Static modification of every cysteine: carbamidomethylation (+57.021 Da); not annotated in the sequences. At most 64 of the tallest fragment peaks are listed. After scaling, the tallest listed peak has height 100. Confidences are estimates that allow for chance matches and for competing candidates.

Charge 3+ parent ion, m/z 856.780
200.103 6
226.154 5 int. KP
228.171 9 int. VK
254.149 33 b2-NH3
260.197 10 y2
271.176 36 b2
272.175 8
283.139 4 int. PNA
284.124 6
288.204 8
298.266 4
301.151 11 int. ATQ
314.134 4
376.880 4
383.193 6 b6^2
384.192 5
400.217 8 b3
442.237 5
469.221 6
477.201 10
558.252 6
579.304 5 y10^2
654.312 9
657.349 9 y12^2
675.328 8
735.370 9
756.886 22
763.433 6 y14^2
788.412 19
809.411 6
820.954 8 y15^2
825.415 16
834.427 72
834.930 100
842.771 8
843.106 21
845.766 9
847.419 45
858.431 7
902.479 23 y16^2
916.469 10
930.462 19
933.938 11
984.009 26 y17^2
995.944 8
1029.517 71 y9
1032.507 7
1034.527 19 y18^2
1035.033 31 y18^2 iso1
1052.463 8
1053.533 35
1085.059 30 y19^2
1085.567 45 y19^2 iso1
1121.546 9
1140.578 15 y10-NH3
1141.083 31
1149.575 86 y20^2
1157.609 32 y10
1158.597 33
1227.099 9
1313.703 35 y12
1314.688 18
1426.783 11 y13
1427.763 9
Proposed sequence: (+43.01)-VKETTYYDVLGVKPNATQEELK
Probability: 98%
Modifications: carbamylation on the N-terminus | Matched intensity: 48% | Bond coverage: 12 of 21 | Species: Homo sapiens | Measured neutral mass: 2567.318 Da | Order not fixed by the main ion series: V1-K2, G11-V12, P14-E20, L21-K22

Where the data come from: Sample from Homo sapiens. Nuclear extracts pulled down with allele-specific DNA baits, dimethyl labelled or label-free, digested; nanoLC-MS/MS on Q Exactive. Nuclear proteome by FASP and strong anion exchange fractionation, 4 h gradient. Sample conditions: strain: LoVo. Digested with trypsin. The experiment used HCD for fragmentation.